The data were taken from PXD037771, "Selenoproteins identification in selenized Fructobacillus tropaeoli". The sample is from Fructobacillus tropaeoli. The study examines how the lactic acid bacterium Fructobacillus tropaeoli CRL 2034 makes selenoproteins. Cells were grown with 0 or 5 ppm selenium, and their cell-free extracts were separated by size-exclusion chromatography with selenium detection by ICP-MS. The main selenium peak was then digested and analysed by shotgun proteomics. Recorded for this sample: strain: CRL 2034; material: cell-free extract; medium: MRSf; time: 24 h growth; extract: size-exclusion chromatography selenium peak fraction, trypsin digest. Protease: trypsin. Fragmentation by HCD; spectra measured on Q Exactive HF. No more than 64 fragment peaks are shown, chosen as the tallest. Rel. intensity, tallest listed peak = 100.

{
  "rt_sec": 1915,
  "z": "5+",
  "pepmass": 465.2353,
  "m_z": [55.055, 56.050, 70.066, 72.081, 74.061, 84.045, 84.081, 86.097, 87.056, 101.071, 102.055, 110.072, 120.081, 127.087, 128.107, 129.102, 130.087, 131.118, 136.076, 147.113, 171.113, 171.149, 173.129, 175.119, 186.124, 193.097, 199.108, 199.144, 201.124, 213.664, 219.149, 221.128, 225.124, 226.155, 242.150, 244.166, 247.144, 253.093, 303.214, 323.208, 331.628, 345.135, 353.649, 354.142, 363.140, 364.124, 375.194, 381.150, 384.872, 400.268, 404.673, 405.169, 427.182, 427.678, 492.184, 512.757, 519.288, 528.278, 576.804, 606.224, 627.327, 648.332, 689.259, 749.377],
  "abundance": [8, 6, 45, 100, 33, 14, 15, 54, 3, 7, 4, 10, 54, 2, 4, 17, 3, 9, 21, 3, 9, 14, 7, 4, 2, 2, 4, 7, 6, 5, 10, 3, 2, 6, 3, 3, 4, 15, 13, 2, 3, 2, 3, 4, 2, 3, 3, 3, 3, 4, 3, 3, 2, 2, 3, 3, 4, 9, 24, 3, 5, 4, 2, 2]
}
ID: QDHQNTFVVTPPKDEADRPK
Posterior probability: 0.90
Precursor error: +0.0 ppm | Intensity explained: 74% | Cleavages seen: 7 of 19 | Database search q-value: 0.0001 | Observed mass: 2321.140 Da | Order not shown by the fragments: Q1-H3, Q4-V9, P12-D17
What each peak is:
- 147.113: y_1
- 74.061: y_1(2+)
- 244.166: y_2
- 400.268: y_3
- 528.278: y_9(2+)
- 576.804: y_10(2+)
- 384.872: y_10(3+)
- 627.327: y_11(2+)
- 381.150: b_3
- 129.102: y_1-18
- 130.087: y_1-17
- 226.155: y_2-18
- 363.140: b_3-18
- 364.124: b_3-17
- 492.184: b_4-17
- 606.224: b_5-17
- 353.649: b_6-18(2+)
- 354.142: b_6-17(2+)
- 427.182: b_7-18(2+)
- 427.678: b_7-17(2+)
- 101.071: a_1
- 171.113: internal-TP-28
- 171.149: internal-VV-28
- 173.129: internal-VT-28
- 199.108: internal-TP
- 199.144: internal-VV
- 201.124: internal-VT
- 219.149: internal-FV-28
- 247.144: internal-FV
- 253.093: internal-DH
- 323.208: internal-PPK
- 70.066: Imm-P
- 72.081: Imm-V
- 84.045: Imm-E-18
- 84.081: Imm-K-17
- 87.056: Imm-N
- 102.055: Imm-E
- 110.072: Imm-H
- 120.081: Imm-F